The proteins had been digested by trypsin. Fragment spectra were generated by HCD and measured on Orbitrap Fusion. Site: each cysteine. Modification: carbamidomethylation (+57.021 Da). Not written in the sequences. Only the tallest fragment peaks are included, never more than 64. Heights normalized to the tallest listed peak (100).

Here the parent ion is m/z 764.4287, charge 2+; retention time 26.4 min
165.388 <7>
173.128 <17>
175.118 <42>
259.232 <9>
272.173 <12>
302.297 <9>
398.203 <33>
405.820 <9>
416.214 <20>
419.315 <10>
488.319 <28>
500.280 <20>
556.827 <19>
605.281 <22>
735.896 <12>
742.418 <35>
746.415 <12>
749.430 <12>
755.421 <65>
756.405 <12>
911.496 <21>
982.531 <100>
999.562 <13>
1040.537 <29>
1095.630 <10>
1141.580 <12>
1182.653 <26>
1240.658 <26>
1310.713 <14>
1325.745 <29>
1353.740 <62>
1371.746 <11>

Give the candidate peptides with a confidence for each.
SLQSIPRQ(+0.98)ETVLR
Chance of being right: 0.98

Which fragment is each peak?
175.118 → y1+ +R
488.319 → y4+ +TVL
746.415 → y6+ +Q(+0.98)E
999.562 → y8+ +PR
500.280 → y8++
556.827 → y9++ +I
416.214 → b4+
911.496 → b8+
1040.537 → b9+ +E
1141.580 → b10+ +T
1240.658 → b11+ +V
1353.740 → b12+ +L
982.531 → y8-NH3+
1095.630 → y9-NH3+
1182.653 → y10-NH3+
1310.713 → y11-NH3+
398.203 → b4-H2O+
173.128 → a2+
1325.745 → a12+
755.421 → parent-H2O++

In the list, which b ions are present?
b4, b8, b9, b10, b11 and b12.